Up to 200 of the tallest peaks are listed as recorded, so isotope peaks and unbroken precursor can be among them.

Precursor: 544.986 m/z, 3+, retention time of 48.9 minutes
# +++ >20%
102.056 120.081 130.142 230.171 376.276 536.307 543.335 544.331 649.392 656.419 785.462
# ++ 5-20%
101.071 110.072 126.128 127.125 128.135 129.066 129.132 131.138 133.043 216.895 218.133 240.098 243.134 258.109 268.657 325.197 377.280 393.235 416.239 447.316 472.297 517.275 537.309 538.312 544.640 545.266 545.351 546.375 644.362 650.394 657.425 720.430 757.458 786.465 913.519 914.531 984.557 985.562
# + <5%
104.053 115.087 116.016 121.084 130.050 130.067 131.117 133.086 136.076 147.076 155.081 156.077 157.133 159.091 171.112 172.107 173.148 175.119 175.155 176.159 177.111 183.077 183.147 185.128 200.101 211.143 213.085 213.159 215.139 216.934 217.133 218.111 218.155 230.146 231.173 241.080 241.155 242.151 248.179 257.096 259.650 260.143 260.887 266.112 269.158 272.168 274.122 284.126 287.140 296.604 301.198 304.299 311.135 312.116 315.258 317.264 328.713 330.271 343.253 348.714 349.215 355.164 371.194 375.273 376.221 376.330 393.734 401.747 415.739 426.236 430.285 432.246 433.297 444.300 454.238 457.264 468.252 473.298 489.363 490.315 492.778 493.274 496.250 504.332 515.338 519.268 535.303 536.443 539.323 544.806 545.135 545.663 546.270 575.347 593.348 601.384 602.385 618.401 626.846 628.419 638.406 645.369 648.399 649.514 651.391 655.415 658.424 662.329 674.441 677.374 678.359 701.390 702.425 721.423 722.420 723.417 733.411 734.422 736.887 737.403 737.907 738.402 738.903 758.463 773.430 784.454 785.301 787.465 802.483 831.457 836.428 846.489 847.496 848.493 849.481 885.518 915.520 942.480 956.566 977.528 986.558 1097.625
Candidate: (+229.16)-LEALEQALC(+57.02)K(+229.16)
Confidence: almost certain, 99%
Matched intensity: 63% | Backbone bonds with an ion: 9 of 9 | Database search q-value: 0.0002 | Precursor neutral mass: 1631.936 Da
Ion assignments: 101.071: imm. Q | 102.056: imm. E | 126.128: reporter | 127.125: reporter | 128.135: reporter | 129.132: reporter | 130.142: reporter | 131.138: reporter | 133.043: imm. C(cam) | 157.133: internal-AL-CO | 172.107: internal-QA-CO | 185.128: internal-AL | 200.101: internal-QA | 215.139: internal-LE-CO | 230.171: cleaved tag | 231.173: cleaved tag 13C | 240.098: internal-EQ-H2O | 243.134: internal-LE | 258.109: internal-EQ | 260.143: y2-NH3++ | 268.657: y2++ | 269.158: y2++ 13C | 274.122: internal-LC(+57.02) | 315.258: a1 | 325.197: y3++ | 343.253: b1 | 371.194: internal-LEQ | 376.276: y1 | 377.280: y1 13C | 416.239: y5-NH3++ | 444.300: a2 | 472.297: b2 | 473.298: b2 13C | 515.338: a3 | 536.307: y2 | 537.309: y2 13C | 538.312: y2 13C2 | 543.335: b3 | 638.406: b4-H2O | 649.392: y3 | 650.394: y3 13C | 656.419: b4 | 657.425: b4 13C | 658.424: b4 13C2 | 720.430: y4 | 785.462: b5 | 786.465: b5 13C | 787.465: b5 13C2 | 831.457: y5-NH3 | 913.519: b6 | 956.566: a7 | 977.528: y6 | 984.557: b7 | 985.562: b7 13C | 986.558: b7 13C2

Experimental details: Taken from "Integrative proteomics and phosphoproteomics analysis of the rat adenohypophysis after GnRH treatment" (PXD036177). Sample from Rattus norvegicus. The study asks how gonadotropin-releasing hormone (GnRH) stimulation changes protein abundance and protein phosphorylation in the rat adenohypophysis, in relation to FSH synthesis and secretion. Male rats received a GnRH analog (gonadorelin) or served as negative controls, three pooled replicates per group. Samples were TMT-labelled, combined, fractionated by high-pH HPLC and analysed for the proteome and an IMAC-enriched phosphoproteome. Experimental condition: material: adenohypophysis; multiplexed conditions: negative control and GnRH (gonadorelin) treated. Proteolytic enzyme: trypsin. Acquired on Q Exactive HF with HCD.